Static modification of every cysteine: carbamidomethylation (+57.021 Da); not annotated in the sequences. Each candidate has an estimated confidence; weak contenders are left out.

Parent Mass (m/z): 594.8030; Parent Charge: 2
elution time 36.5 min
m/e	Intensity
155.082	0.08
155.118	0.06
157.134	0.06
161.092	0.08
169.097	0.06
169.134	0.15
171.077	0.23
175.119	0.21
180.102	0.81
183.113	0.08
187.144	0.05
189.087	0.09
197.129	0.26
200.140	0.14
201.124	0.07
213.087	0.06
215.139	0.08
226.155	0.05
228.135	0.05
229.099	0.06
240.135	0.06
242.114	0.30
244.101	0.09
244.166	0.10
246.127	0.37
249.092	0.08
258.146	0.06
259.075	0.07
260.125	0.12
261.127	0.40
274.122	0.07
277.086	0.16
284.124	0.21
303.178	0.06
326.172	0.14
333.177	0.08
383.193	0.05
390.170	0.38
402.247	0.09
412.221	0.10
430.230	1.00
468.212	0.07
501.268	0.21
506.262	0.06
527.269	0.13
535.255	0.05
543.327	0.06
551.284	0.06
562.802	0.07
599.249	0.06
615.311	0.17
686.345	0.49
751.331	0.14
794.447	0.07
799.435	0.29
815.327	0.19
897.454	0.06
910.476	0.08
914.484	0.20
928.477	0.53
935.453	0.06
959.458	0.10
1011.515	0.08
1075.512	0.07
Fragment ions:
m/z 333.177: y(3) +GEK
m/z 430.230: y(4) +P
m/z 501.268: y(5) +A
m/z 615.311: y(6) +N
m/z 686.345: y(7) +A
m/z 799.435: y(8) +L
m/z 928.477: y(9) +E
m/z 1075.512: y(10) +M(ox)
m/z 261.127: b(2) +IM(ox)
m/z 390.170: b(3) +E
m/z 258.146: y(2)-H2O
m/z 412.221: y(4)-H2O
m/z 1011.515: y(10)-CH4SO
m/z 197.129: b(2)-CH4SO
m/z 326.172: b(3)-CH4SO
m/z 562.802: p-CH4SO²⁺
m/z 284.124: int(PGE)
Likeliest peptide: IM(ox)ELANAPGEK
Confidence: 0.99
Modifications: oxidation on M2; Theoretical neutral mass: 1187.5856 Da; Precursor error: +4.9 ppm; Share of listed intensity explained: 45%; Backbone bonds with an ion: 8 of 10; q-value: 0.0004; Order not fixed by the main ion series: G9-K11

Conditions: Protease used: trypsin. Instrument | Q Exactive.